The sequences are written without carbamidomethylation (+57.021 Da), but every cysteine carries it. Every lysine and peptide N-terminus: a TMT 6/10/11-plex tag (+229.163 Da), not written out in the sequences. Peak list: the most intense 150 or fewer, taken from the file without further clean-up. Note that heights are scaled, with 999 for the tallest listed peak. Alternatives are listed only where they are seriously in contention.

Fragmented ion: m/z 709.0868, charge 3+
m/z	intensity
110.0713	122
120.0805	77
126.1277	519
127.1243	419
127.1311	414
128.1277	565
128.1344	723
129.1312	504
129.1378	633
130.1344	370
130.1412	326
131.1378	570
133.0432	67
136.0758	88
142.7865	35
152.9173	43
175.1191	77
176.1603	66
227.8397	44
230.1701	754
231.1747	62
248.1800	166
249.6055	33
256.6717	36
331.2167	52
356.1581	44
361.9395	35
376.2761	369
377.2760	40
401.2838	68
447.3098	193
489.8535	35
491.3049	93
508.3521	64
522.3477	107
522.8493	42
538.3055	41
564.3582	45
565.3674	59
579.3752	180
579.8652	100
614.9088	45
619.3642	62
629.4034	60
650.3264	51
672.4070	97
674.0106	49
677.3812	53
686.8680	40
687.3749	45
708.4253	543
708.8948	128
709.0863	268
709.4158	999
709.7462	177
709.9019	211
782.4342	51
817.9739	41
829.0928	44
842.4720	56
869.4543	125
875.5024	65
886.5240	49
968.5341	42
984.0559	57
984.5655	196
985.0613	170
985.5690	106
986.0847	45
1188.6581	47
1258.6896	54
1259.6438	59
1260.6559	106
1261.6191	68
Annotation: 376.2761 -> y1 +K; 491.3049 -> y2 +D; 619.3642 -> y3 +Q; 782.4342 -> y4 +Y; 869.4543 -> y5 +S; 968.5341 -> y6 +V; 331.2167 -> b1 +T; 401.2838 -> b3^2 +LK; 522.3477 -> b5^2 +IE; 579.3752 -> b6^2 +N; 672.4070 -> b8^2 +VS; 817.9739 -> b10^2 +YQ; 875.5024 -> b11^2 +D; 709.0863 -> precursor^3; 136.0758 -> Y immonium; 230.1701 -> intact tag; 126.1277 -> tag reporter; 127.1243 -> tag reporter; 127.1311 -> tag reporter; 128.1277 -> tag reporter; 128.1344 -> tag reporter; 129.1312 -> tag reporter; 129.1378 -> tag reporter; 130.1344 -> tag reporter; 130.1412 -> tag reporter; 131.1378 -> tag reporter; 231.1747 -> intact tag iso1; 377.2760 -> y1 iso1; 522.8493 -> b5^2 iso1
Potential peptides:
1. TLKIENVSYQDK (99%)
Calculated monoisotopic mass: 2124.2399 Da | Source protein: Neural cell adhesion molecule L1-like protein (CHL1, O00533) | Location: 294-305 | Species: Homo sapiens | Stretches of unproven order: L2-K3, I4-E5

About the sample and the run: This sample is of Homo sapiens origin. Sample details: material: vitreous humor. Proteins were subjected to digestion with trypsin. The instrument was Orbitrap Exploris 480, and the fragmentation method was HCD.